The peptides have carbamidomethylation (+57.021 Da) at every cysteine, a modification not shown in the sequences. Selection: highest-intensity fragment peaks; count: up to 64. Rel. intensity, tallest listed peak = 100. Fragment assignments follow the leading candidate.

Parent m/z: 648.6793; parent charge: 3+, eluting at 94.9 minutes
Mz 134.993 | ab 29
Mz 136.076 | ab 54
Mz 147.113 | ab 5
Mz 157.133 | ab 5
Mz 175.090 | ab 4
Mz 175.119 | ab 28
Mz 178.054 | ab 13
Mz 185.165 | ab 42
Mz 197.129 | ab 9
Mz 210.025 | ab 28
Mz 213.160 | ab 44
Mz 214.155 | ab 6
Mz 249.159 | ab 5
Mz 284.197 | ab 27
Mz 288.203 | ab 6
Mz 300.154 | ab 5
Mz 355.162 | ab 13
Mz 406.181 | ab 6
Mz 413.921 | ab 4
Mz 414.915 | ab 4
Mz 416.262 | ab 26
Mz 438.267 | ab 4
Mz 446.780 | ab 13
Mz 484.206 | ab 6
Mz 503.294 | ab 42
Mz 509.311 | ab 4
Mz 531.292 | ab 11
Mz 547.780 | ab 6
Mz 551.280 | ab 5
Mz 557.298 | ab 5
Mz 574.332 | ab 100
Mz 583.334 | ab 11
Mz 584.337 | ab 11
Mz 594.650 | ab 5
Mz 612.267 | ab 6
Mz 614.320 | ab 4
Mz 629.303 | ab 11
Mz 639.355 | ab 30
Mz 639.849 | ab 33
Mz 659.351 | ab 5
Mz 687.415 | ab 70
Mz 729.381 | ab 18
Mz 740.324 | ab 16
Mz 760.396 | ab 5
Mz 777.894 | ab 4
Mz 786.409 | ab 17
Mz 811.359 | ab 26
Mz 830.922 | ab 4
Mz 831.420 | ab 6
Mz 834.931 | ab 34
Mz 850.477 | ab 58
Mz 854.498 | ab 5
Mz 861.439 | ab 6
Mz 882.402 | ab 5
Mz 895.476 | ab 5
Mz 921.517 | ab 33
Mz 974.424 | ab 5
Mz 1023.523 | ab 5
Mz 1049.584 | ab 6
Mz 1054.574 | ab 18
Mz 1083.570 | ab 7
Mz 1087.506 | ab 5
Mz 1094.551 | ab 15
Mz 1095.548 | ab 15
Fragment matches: 175.119 -> y1 +R; 288.203 -> y2 +I; 416.262 -> y4 +GA; 503.294 -> y5 +S; 574.332 -> y6 +A; 687.415 -> y7 +L; 850.477 -> y8 +Y; 921.517 -> y9 +A; 1049.584 -> y10 +Q; 830.922 -> y16++; 213.160 -> b2 +VL; 284.197 -> b3 +A; 438.267 -> b5 +PG; 509.311 -> b6 +A; 1023.523 -> b10; 1094.551 -> b11 +A; 557.298 -> y6-NH3; 185.165 -> a2; 355.162 -> int. PGAE; 484.206 -> int. PGAEE; 612.267 -> int. PGAEEQ; 136.076 -> immonium Y; 831.420 -> y16++ M+1; 1095.548 -> b11 M+1
Shortlist:
* VLAPGAEEQQAYLASGAIR, probability 99%
Calculated mass: 1943.0112 Da; Precursor mass error: +2.5 ppm; Explained intensity: 58%; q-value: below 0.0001; Protein: ABC transporter substrate-binding protein (PA2328, Q9I1F0); Residues: 297-315; Observed mass: 1943.016 Da

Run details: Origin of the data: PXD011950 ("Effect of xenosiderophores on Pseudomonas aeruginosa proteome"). The sample material stems from Pseudomonas aeruginosa PAO1. Sample conditions: strain: PAO1; material: cell lysate; medium: iron-starvation medium. Protein digestion was performed with trypsin. Spectra from Q Exactive.